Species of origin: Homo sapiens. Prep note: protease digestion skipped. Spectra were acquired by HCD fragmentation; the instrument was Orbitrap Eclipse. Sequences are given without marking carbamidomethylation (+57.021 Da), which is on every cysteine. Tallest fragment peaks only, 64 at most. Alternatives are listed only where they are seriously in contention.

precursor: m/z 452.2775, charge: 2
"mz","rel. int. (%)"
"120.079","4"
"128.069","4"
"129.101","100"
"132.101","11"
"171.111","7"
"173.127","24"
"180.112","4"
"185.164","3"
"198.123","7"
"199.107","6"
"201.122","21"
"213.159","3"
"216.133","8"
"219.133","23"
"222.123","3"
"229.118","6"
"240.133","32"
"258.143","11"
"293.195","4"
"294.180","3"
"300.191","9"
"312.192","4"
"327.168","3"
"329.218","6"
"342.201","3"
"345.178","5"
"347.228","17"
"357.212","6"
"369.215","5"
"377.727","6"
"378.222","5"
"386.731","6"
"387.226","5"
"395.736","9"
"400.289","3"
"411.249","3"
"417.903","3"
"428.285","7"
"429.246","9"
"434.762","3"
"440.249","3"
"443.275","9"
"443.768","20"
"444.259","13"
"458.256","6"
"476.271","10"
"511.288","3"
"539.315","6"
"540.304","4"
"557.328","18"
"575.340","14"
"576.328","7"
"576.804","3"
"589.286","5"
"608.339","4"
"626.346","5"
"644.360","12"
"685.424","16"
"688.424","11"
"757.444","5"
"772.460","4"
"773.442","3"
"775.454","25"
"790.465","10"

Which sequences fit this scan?
- KSIVEKSI	99%

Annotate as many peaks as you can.
m/z 132.101: y1
m/z 185.164: internal IV-CO
m/z 198.123: b2-H2O
m/z 199.107: b2-NH3
m/z 201.122: y2-H2O
m/z 213.159: internal IV
m/z 216.133: b2
m/z 219.133: y2
m/z 229.118: internal VE
m/z 240.133: internal EK-H2O
m/z 258.143: internal EK
m/z 300.191: internal SIV
m/z 312.192: b3-NH3
m/z 327.168: internal EKS-H2O
m/z 329.218: b3
m/z 342.201: internal IVE
m/z 345.178: internal EKS
m/z 347.228: y3
m/z 357.212: internal VEK
m/z 377.727: b7-H2O^2
m/z 378.222: b7-NH3^2
m/z 386.731: b7^2
m/z 400.289: a4
m/z 428.285: b4
m/z 443.275: precursor-H2O^2
m/z 443.768: precursor-NH3^2
m/z 458.256: y4-H2O
m/z 476.271: y4
m/z 539.315: b5-H2O
m/z 540.304: b5-NH3
m/z 557.328: b5
m/z 575.340: y5
m/z 685.424: b6
m/z 688.424: y6
m/z 757.444: y7-H2O
m/z 772.460: b7
m/z 775.454: y7

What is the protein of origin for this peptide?
Extracellular glycoprotein lacritin (LACRT, Q9GZZ8), residues 85 to 92.